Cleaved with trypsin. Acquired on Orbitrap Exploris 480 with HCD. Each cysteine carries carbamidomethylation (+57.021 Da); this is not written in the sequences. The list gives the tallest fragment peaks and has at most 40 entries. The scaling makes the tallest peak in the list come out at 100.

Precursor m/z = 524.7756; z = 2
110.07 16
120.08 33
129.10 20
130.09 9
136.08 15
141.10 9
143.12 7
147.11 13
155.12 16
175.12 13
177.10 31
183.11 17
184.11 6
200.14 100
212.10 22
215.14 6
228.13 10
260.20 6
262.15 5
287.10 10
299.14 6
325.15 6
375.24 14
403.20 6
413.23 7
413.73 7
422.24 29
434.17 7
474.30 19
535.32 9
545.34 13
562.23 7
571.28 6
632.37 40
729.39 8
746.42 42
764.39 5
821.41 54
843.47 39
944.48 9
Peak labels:
200.14: a2
821.41: y7
120.08: imm(F)
129.10: y1-H2O
147.11: y1
228.13: b2
287.10: internal GND
130.09: y1-NH3
535.32: y4
434.17: internal GNDF
260.20: y2
764.39: y6
Top hit: NIGNDFQIK
Confidence in the match: high
Modifications: none; Elemental formula: C46H73N13O15; Mass error: +1.7 ppm; Neutral mass: 1047.537 Da